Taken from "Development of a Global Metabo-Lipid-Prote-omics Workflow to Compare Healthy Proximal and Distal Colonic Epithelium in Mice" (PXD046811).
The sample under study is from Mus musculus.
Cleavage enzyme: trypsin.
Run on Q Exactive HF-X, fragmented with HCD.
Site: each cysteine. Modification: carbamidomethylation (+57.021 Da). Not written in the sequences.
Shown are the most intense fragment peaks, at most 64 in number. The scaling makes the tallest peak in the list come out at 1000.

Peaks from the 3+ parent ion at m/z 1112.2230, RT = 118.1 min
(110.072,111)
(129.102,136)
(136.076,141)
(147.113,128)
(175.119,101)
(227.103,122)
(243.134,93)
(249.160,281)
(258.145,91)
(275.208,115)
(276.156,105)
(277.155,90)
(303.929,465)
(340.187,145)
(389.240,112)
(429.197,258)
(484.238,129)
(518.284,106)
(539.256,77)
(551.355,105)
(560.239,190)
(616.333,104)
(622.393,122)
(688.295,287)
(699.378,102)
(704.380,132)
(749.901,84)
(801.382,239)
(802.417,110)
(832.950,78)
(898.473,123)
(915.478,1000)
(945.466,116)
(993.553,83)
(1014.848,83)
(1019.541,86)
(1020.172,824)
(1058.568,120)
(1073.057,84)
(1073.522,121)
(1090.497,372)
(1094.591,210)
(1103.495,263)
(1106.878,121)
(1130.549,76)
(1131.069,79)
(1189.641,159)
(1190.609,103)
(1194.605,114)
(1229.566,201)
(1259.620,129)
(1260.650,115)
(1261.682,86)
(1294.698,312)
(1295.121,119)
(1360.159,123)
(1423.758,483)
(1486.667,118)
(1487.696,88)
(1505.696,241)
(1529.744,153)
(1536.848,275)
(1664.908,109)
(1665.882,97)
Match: YLPELMAEKDSLDPSFTHAMQLLSVEIEK (99%)
Modified residues: none
Monoisotopic mass: 3333.6513 Da
Bonds covered: 15 of 28
From protein: KH domain-containing, RNA-binding, signal transduction-associated protein 1 (Khdrbs1, Q60749)
Residues: 103-131
Taxon: Mus musculus
Precursor neutral mass: 3333.647 Da
Residues the ladder does not order: Y1-L2, P3-L5, M6-E8, S11-D13, P14-F16, H18-A19, M20-L22, S24-V25
Peaks accounted for: 110.072 imm. H, 129.102 y1-H2O, 136.076 imm. Y, 147.113 y1, 249.160 a2, 258.145 y2-H2O, 276.156 y2, 277.155 b2, 340.187 int(LPE), 389.240 y3, 518.284 y4, 616.333 b5, 699.378 y12++, 704.380 y6, 749.901 y13++, 915.478 y16++, 1020.172 y27+++, 1073.057 y19++, 1073.522 b19++, 1130.549 y20++, 1189.641 y10, 1194.605 y21++, 1259.620 b22++, 1360.159 y24++, 1487.696 b13-H2O, 1505.696 b13, 1529.744 y27++
Apparently also in the isolation window: ADLEMQIESLTEELAYLKK/2 at m/z 1112.58, with 275.208 y2, 429.197 b4, 551.355 y4, 560.239 b5, 622.393 y5, 688.295 b6, 801.382 b7, 1536.848 y13, 1664.908 y14